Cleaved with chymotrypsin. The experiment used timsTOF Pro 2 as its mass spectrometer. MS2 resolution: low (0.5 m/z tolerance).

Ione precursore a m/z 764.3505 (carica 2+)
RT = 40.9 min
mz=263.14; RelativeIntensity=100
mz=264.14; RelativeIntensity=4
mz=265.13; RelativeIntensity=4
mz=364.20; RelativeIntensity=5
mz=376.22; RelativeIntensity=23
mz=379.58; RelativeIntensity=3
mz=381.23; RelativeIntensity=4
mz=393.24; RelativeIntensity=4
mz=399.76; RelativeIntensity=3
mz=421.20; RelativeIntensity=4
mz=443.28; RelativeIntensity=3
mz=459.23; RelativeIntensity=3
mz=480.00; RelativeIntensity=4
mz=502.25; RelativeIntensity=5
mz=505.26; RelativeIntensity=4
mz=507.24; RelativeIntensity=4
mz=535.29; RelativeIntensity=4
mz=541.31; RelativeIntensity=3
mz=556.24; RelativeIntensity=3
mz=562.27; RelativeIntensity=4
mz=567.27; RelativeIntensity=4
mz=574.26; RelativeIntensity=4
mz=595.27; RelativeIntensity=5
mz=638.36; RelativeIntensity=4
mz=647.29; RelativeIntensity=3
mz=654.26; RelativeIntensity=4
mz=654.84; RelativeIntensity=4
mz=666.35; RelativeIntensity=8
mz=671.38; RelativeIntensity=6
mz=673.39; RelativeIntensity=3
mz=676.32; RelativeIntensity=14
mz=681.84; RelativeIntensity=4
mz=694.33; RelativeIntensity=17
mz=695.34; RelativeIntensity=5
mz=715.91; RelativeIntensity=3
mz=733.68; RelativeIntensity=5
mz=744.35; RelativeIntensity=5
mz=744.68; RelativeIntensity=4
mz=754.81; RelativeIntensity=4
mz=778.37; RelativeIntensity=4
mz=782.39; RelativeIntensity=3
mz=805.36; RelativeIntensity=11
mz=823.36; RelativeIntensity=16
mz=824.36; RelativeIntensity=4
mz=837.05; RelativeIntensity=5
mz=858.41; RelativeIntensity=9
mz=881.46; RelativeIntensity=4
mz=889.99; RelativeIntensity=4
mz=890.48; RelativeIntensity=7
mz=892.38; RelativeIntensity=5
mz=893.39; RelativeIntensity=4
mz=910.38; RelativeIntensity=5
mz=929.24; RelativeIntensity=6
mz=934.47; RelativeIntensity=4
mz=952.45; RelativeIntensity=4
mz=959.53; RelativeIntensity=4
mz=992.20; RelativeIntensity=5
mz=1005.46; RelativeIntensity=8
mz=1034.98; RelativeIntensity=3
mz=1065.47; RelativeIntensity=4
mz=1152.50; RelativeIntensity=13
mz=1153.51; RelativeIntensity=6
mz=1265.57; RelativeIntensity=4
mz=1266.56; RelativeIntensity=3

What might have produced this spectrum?
FGGFGEVESIELPM(ox), very strong

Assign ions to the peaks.
263.14 → y2
376.22 → y3
505.26 → y4
595.27 → b6
694.33 → b7
823.36 → b8
910.38 → b9
1152.50 → b11
1265.57 → b12
676.32 → b7-H2O
805.36 → b8-H2O
892.38 → b9-H2O
1005.46 → b10-H2O
381.23 → a4
567.27 → a6
666.35 → a7
695.34 → b7 isotope
824.36 → b8 isotope
893.39 → b9-H2O isotope
1153.51 → b11 isotope

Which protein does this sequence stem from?
Heterogeneous nuclear ribonucleoprotein D0 (HNRNPD, Q14103), residues 202 to 215.

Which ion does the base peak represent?
For m/z 263.14, the assignment is y2: the last 2 residues (PM), charge 1+.

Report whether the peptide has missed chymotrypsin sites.
Number missed: 2, directly after F1 and F4.

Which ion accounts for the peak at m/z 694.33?
m/z 694.33 is due to b7, that is, the first 7 residues (FGGFGEV), charge 1+.